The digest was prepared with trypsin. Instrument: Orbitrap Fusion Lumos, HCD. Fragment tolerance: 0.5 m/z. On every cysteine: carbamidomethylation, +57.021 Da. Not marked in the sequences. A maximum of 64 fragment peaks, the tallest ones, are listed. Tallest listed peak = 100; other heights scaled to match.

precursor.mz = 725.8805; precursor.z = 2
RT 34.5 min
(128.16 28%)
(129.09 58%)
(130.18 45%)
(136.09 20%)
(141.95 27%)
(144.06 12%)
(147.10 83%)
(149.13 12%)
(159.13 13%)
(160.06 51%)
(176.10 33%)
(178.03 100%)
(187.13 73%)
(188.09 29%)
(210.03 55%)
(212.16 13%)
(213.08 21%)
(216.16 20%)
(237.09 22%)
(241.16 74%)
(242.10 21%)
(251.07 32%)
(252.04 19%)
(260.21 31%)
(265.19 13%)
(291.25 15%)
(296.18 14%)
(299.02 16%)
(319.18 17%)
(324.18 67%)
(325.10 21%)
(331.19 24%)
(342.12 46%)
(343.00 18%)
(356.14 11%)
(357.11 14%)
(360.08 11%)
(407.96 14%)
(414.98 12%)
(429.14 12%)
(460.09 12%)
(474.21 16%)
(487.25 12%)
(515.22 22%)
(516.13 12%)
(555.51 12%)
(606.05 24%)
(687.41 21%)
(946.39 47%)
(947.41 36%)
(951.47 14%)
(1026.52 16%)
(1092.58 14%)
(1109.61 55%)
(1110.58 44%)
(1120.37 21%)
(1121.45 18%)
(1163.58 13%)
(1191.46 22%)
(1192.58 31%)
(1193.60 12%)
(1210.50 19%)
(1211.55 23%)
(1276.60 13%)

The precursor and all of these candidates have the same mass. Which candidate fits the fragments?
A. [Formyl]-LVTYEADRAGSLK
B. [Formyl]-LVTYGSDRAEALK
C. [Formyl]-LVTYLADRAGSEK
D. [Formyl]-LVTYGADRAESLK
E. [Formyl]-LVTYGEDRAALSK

[Formyl]-LVTYGSDRAEALK, labeled B. Matching the b and y ions to the spectrum gives 12 for A, 16 for B, 12 for C, 12 for D and 10 for E.

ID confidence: 0.90
Interpreted peaks:
147.10,y1
260.21,y2
331.19,y3
687.41,y6
946.39,y9
1109.61,y10
555.51,y10^2
1210.50,y11
606.05,y11^2
141.95,b1
241.16,b2
342.12,b3
1120.37,b10
1191.46,b11
129.09,y1-18
324.18,b3-18
487.25,b4-18
213.08,a2
1163.58,a11
1276.60,a12
136.09,Y immonium
947.41,y9 M+1
1110.58,y10 M+1
1121.45,b10 M+1